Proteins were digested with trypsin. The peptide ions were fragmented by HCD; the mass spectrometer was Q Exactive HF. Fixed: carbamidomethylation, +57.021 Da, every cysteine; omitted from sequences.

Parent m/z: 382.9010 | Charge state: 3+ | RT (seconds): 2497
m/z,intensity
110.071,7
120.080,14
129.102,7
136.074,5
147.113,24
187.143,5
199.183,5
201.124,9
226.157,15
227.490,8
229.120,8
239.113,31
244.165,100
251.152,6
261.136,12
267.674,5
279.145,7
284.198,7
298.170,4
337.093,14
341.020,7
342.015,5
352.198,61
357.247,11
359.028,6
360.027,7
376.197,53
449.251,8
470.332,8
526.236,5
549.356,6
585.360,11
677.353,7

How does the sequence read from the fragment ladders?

Converting the precursor at m/z 382.9010 (3+) to neutral mass gives 1145.681 Da.

y fragments, read from the C-terminus, starting with one water and one proton (19.018):
y1 147.113: +128.095 = K
y2 244.165: +97.052 = P
y3 357.247: +113.082 = L/I
y4 470.332: +113.085 = L/I
y5 585.360: +115.028 = D
From: last y ion; to: whole peptide (MH+); difference: 561.33 = a gap of unknown composition

Reading the b ions from the N-terminus, with a proton (1.007) as the start:
b2 239.113: +238.106 = a mass that would fit H + T
b3 352.198: +113.085 = L/I
b4 449.251: +97.053 = P
b6 677.353: +228.102 = a mass that would fit D + L/I, or E + V, or M + P, or N + N

Between the cleavages of b 449.251 and y 585.360, by the precursor mass: 113.08 = L/I

Reading, N- to C-terminus: [gap 238.106]LPLDLLPK (unresolved stretches are given as masses). Each L may be isoleucine.

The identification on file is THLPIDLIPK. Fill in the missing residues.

TH accounts for the 238.106 gap (calc. 238.107).
Its calculated mass is 1145.681 Da, and the precursor gives 1145.681.

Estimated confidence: secure
Fragment assignments:
244.165	y2
352.198	b3
239.113	b2
147.113	y1
357.247	y3
585.360	y5
201.124	int(ID-CO)
449.251	b4
470.332	y4
229.120	int(ID)
677.353	b6
129.102	y1-H2O
110.071	Imm-H
251.152	int(HL)